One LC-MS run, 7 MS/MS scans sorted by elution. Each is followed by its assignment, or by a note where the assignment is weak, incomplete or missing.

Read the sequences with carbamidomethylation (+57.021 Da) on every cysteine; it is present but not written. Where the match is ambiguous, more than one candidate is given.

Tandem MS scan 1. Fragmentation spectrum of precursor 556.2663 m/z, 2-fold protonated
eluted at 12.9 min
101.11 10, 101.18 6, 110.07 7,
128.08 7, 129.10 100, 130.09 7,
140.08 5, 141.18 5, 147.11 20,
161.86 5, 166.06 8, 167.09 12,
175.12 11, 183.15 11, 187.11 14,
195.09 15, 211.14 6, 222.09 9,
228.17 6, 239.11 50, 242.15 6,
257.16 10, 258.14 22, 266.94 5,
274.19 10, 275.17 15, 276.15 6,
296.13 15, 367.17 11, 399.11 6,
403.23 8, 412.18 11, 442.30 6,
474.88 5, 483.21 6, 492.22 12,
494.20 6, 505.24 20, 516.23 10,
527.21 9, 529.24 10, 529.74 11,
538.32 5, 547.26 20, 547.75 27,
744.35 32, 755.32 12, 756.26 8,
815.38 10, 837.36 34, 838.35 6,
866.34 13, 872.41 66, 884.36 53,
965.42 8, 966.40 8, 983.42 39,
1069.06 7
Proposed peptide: KVEIDDDQK with a sodium ion in place of a proton (+21.982 Da); the site is not settled (0.90)
Ions assigned:
101.11 10 a1, 101.18 6 ?, 110.07 7 ?,
128.08 7 ?, 129.10 100 y1-H2O, 130.09 7 y1-NH3,
140.08 5 ?, 141.18 5 ?, 147.11 20 y1,
161.86 5 ?, 166.06 8 ?, 167.09 12 ?,
175.12 11 ?, 183.15 11 ?, 187.11 14 ?,
195.09 15 ?, 211.14 6 b2-NH3, 222.09 9 ?,
228.17 6 b2, 239.11 50 ?, 242.15 6 ?,
257.16 10 y2-H2O, 258.14 22 y2-NH3, 266.94 5 ?,
274.19 10 ?, 275.17 15 y2, 276.15 6 ?,
296.13 15 ?, 367.17 11 ?, 399.11 6 ?,
403.23 8 ?, 412.18 11 y3, 442.30 6 ?,
474.88 5 ?, 483.21 6 b8++, 492.22 12 y8++,
494.20 6 ?, 505.24 20 ?, 516.23 10 ?,
527.21 9 y4, 529.24 10 ?, 529.74 11 ?,
538.32 5 ?, 547.26 20 parent-H2O++, 547.75 27 parent-NH3++,
744.35 32 ?, 755.32 12 y6, 756.26 8 ?,
815.38 10 ?, 837.36 34 b7, 838.35 6 ?,
866.34 13 y7-H2O, 872.41 66 ?, 884.36 53 y7,
965.42 8 b8, 966.40 8 y8-NH3, 983.42 39 y8,
1069.06 7 ?

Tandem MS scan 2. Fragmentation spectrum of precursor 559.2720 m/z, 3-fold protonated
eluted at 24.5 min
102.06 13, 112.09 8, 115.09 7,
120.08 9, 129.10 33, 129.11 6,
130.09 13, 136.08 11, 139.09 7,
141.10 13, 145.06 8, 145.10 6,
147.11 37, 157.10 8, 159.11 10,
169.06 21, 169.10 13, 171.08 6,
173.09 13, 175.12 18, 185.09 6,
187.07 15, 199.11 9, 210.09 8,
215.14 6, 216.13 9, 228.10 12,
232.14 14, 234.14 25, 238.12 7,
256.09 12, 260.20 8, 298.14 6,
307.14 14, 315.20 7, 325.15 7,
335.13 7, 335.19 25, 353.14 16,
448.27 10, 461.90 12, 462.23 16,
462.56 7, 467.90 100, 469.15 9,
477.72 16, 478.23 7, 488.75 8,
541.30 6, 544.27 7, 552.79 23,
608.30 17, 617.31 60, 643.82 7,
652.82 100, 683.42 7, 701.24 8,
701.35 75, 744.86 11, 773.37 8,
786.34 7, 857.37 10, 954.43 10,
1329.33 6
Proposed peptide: EGSPAEQDRQEITSK with an M+1 precursor (0.99)
Molecular formula: C67H111N21O29
Cleavages seen: 11 of 14
Order taken from the database: D8-E11
Ions assigned:
102.06 13 a1, 112.09 8 imm R-NH3, 115.09 7 ?,
120.08 9 ?, 129.10 33 y1-H2O, 129.11 6 ?,
130.09 13 y1-NH3, 136.08 11 ?, 139.09 7 ?,
141.10 13 int PA-CO, 145.06 8 int GS, 145.10 6 ?,
147.11 37 y1, 157.10 8 int SP-CO, 159.11 10 ?,
169.06 21 b2-H2O, 169.10 13 int PA, 171.08 6 ?,
173.09 13 ?, 175.12 18 ?, 185.09 6 int SP,
187.07 15 b2, 199.11 9 ?, 210.09 8 ?,
215.14 6 int IT, 216.13 9 y2-H2O, 228.10 12 ?,
232.14 14 ?, 234.14 25 y2, 238.12 7 ?,
256.09 12 b3-H2O, 260.20 8 ?, 298.14 6 int PAE,
307.14 14 ?, 315.20 7 ?, 325.15 7 ?,
335.13 7 ?, 335.19 25 y3, 353.14 16 b4-H2O,
448.27 10 y4, 461.90 12 ?, 462.23 16 ?,
462.56 7 ?, 467.90 100 y12+++, 469.15 9 ?,
477.72 16 ?, 478.23 7 ?, 488.75 8 y8++,
541.30 6 ?, 544.27 7 y9-NH3++, 552.79 23 y9++,
608.30 17 y10-H2O++, 617.31 60 y10++, 643.82 7 y11-H2O++,
652.82 100 y11++, 683.42 7 ?, 701.24 8 ?,
701.35 75 y12++, 744.86 11 y13++, 773.37 8 y14++,
786.34 7 ?, 857.37 10 ?, 954.43 10 ?,
1329.33 6 ?

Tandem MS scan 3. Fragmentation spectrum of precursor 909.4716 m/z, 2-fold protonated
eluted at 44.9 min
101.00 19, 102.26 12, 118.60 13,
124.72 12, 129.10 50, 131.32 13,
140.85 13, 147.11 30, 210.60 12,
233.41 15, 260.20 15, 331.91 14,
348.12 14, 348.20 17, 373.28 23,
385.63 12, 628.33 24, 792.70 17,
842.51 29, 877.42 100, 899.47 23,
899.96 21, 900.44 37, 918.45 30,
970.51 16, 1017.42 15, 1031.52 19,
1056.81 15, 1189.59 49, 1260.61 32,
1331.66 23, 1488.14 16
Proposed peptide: KVEEAAGTIAQQSDEIK with an M+1 precursor (0.90)
Molecular formula: C76H129N21O30
Cleavages seen: 8 of 16
Order taken from the database: K1-E4, G7-T8, Q11-E15
Ions assigned:
101.00 19 ?, 102.26 12 ?, 118.60 13 ?,
124.72 12 ?, 129.10 50 y1-H2O, 131.32 13 ?,
140.85 13 ?, 147.11 30 y1, 210.60 12 ?,
233.41 15 ?, 260.20 15 y2, 331.91 14 ?,
348.12 14 ?, 348.20 17 ?, 373.28 23 ?,
385.63 12 ?, 628.33 24 b6, 792.70 17 ?,
842.51 29 ?, 877.42 100 ?, 899.47 23 b9,
899.96 21 parent-H2O++, 900.44 37 parent-NH3++, 918.45 30 y8,
970.51 16 b10, 1017.42 15 ?, 1031.52 19 y9,
1056.81 15 ?, 1189.59 49 y11, 1260.61 32 y12,
1331.66 23 y13, 1488.14 16 ?

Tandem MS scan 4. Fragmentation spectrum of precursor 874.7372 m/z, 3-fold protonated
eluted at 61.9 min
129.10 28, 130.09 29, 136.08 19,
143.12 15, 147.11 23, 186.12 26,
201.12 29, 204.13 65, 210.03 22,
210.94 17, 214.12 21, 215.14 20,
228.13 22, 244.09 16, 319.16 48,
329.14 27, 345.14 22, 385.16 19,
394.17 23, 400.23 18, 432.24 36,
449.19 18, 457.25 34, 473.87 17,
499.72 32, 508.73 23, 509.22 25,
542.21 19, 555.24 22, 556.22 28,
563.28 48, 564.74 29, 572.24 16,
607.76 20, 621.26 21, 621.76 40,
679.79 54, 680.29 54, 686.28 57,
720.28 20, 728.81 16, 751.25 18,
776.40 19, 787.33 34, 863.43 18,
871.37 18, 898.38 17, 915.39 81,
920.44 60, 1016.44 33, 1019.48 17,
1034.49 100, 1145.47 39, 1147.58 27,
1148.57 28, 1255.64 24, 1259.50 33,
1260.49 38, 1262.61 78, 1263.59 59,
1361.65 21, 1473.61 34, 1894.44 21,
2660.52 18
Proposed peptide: RDENGNTQTENVDINGSNVMLDGK with an M+2 precursor (0.99)
Molecular formula: C103H170N34O44S
Cleavages seen: 18 of 23
Order taken from the database: R1-G5, N18-V19
Ions assigned:
129.10 28 y1-H2O, 130.09 29 y1-NH3, 136.08 19 ?,
143.12 15 ?, 147.11 23 y1, 186.12 26 y2-H2O,
201.12 29 ?, 204.13 65 y2, 210.03 22 ?,
210.94 17 ?, 214.12 21 int NV, 215.14 20 ?,
228.13 22 int IN, 244.09 16 int EN, 319.16 48 y3,
329.14 27 int NVD, 345.14 22 int TEN, 385.16 19 b7-H2O++,
394.17 23 b7++, 400.23 18 ?, 432.24 36 y4,
449.19 18 b8-H2O++, 457.25 34 ?, 473.87 17 ?,
499.72 32 b9-H2O++, 508.73 23 b9++, 509.22 25 b9++ iso1,
542.21 19 ?, 555.24 22 ?, 556.22 28 ?,
563.28 48 y5, 564.74 29 b10-NH3++, 572.24 16 b5,
607.76 20 ?, 621.26 21 b11-H2O++, 621.76 40 b11-NH3++,
679.79 54 b12++, 680.29 54 b12++ iso1, 686.28 57 b6,
720.28 20 ?, 728.81 16 b13-NH3++, 751.25 18 ?,
776.40 19 y7, 787.33 34 b7, 863.43 18 y8,
871.37 18 ?, 898.38 17 b8-NH3, 915.39 81 b8,
920.44 60 y9, 1016.44 33 b9, 1019.48 17 ?,
1034.49 100 y10, 1145.47 39 b10, 1147.58 27 y11,
1148.57 28 y11 iso1, 1255.64 24 ?, 1259.50 33 b11,
1260.49 38 ?, 1262.61 78 y12, 1263.59 59 ?,
1361.65 21 y13, 1473.61 34 b13, 1894.44 21 ?,
2660.52 18 ?

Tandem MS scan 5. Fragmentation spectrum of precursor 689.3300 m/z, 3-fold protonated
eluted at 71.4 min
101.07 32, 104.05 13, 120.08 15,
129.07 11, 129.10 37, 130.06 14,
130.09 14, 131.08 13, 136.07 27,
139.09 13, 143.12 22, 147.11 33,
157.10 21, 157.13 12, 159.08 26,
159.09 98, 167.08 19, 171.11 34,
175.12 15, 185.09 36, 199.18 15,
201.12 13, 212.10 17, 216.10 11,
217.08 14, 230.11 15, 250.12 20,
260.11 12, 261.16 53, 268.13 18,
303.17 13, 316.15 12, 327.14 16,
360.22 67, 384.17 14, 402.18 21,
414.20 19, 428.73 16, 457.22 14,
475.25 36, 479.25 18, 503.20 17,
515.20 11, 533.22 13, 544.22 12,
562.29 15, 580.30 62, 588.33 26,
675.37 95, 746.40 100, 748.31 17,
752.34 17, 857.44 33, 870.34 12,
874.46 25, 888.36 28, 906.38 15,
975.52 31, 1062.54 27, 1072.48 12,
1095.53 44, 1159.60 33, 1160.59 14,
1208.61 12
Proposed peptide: ASWGMQSSAPSTQASLDVGGK with an M+1 precursor (0.99)
Molecular formula: C86H137N25O32S
Cleavages seen: 15 of 20
Order taken from the database: A1-S2, W3-G4, Q6-S7, S8-A9
Ions assigned:
101.07 32 imm Q, 104.05 13 imm M, 120.08 15 ?,
129.07 11 ?, 129.10 37 y1-H2O, 130.06 14 ?,
130.09 14 y1-NH3, 131.08 13 y3++, 136.07 27 ?,
139.09 13 ?, 143.12 22 ?, 147.11 33 y1,
157.10 21 int VG, 157.13 12 ?, 159.08 26 b2,
159.09 98 imm W, 167.08 19 int PS-H2O, 171.11 34 ?,
175.12 15 ?, 185.09 36 int PS, 199.18 15 ?,
201.12 13 int SL, 212.10 17 int TQ-H2O, 216.10 11 int QS,
217.08 14 ?, 230.11 15 int TQ, 250.12 20 ?,
260.11 12 int MQ, 261.16 53 y3, 268.13 18 ?,
303.17 13 ?, 316.15 12 int SLD, 327.14 16 b3-H2O,
360.22 67 y4, 384.17 14 b4-H2O, 402.18 21 b4,
414.20 19 int PSTQ, 428.73 16 y9-H2O++, 457.22 14 ?,
475.25 36 y5, 479.25 18 y10-H2O++, 503.20 17 int WGMQ,
515.20 11 b5-H2O, 533.22 13 b5, 544.22 12 ?,
562.29 15 ?, 580.30 62 y12++, 588.33 26 y6,
675.37 95 y7, 746.40 100 y8, 748.31 17 b7,
752.34 17 ?, 857.44 33 y9-NH3, 870.34 12 ?,
874.46 25 y9, 888.36 28 b9-H2O, 906.38 15 b9,
975.52 31 y10, 1062.54 27 y11, 1072.48 12 ?,
1095.53 44 ?, 1159.60 33 y12, 1160.59 14 ?,
1208.61 12 ?

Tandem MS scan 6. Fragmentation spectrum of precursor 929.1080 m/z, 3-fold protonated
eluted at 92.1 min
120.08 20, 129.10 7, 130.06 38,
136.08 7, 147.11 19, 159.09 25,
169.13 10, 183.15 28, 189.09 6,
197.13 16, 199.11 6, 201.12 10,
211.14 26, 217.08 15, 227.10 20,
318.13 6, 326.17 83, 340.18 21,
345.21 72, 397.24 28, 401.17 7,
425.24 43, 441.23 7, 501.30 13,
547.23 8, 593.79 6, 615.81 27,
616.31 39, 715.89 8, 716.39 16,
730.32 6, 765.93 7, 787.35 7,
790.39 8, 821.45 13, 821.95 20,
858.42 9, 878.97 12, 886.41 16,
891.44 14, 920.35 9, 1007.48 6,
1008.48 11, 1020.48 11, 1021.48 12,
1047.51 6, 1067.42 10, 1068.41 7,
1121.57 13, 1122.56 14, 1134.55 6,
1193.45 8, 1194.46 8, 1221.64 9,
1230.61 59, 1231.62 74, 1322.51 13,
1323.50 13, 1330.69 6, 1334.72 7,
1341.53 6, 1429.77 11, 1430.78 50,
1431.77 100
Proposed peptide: SETTGADEEFWSIVPLETSSDGVPTK with an M+3 precursor (0.90)
Molecular formula: C121H184N28O47
Cleavages seen: 12 of 25
Order taken from the database: S1-E2, T4-A6, D7-E9, W11-V14, P15-L16, S19-D21, G22-V23, P24-T25
Ions assigned:
120.08 20 imm F, 129.10 7 y1-H2O, 130.06 38 ?,
136.08 7 ?, 147.11 19 y1, 159.09 25 imm W,
169.13 10 ?, 183.15 28 ?, 189.09 6 a2,
197.13 16 ?, 199.11 6 ?, 201.12 10 ?,
211.14 26 ?, 217.08 15 b2, 227.10 20 ?,
318.13 6 b3, 326.17 83 ?, 340.18 21 int PLE,
345.21 72 y3, 397.24 28 int SIVP, 401.17 7 b4-H2O,
425.24 43 ?, 441.23 7 int PLET, 501.30 13 y5,
547.23 8 b6, 593.79 6 ?, 615.81 27 y12++,
616.31 39 y12++ iso1, 715.89 8 ?, 716.39 16 ?,
730.32 6 ?, 765.93 7 ?, 787.35 7 ?,
790.39 8 y8, 821.45 13 ?, 821.95 20 ?,
858.42 9 ?, 878.97 12 ?, 886.41 16 ?,
891.44 14 y9, 920.35 9 b9, 1007.48 6 ?,
1008.48 11 ?, 1020.48 11 y10, 1021.48 12 y10 iso1,
1047.51 6 ?, 1067.42 10 b10, 1068.41 7 ?,
1121.57 13 ?, 1122.56 14 ?, 1134.55 6 ?,
1193.45 8 ?, 1194.46 8 ?, 1221.64 9 ?,
1230.61 59 y12, 1231.62 74 y12 iso1, 1322.51 13 b12-H2O,
1323.50 13 b12-H2O iso1, 1330.69 6 ?, 1334.72 7 ?,
1341.53 6 ?, 1429.77 11 ?, 1430.78 50 ?,
1431.77 100 ?

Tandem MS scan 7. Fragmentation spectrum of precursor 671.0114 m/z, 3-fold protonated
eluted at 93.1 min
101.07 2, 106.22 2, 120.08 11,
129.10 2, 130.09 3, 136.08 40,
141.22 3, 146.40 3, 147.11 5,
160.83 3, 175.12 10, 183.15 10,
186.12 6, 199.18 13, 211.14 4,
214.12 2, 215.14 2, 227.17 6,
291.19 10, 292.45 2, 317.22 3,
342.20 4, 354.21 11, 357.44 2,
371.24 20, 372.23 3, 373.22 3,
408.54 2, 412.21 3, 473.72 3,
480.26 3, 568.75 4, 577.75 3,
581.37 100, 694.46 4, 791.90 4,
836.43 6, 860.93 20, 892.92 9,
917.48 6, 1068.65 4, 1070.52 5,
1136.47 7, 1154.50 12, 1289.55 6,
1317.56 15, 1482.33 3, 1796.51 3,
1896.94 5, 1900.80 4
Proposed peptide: ILDLM[+15.9949]DNVDSYIPIPVR + a sodium ion in place of a proton (+21.982 Da) (site open) (0.40); other (0.60)
Ions assigned:
101.07 2 ?, 106.22 2 ?, 120.08 11 ?,
129.10 2 ?, 130.09 3 ?, 136.08 40 imm Y,
141.22 3 ?, 146.40 3 ?, 147.11 5 ?,
160.83 3 ?, 175.12 10 y1, 183.15 10 int IP-CO,
186.12 6 y3++, 199.18 13 a2, 211.14 4 int IP,
214.12 2 int NV, 215.14 2 ?, 227.17 6 b2,
291.19 10 y5++, 292.45 2 ?, 317.22 3 ?,
342.20 4 b3, 354.21 11 y3-NH3, 357.44 2 ?,
371.24 20 y3, 372.23 3 ?, 373.22 3 ?,
408.54 2 ?, 412.21 3 ?, 473.72 3 ?,
480.26 3 ?, 568.75 4 ?, 577.75 3 ?,
581.37 100 y5, 694.46 4 y6, 791.90 4 ?,
836.43 6 ?, 860.93 20 y15-CH4SO++, 892.92 9 y15++,
917.48 6 ?, 1068.65 4 ?, 1070.52 5 ?,
1136.47 7 b10-H2O, 1154.50 12 b10, 1289.55 6 ?,
1317.56 15 b11, 1482.33 3 ?, 1796.51 3 ?,
1896.94 5 ?, 1900.80 4 ?

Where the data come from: Sample from Marchantia polymorpha. Sample details: run type: fraction series; material: thallus with rhizoids; pooled conditions: Tak-1, Tak-2, Mpfer-1, Mpmri-1; extract: strong cation exchange fractionation; fraction: SCX fraction 5. Digested with trypsin. Spectra from Q Exactive Plus, fragmentation method HCD.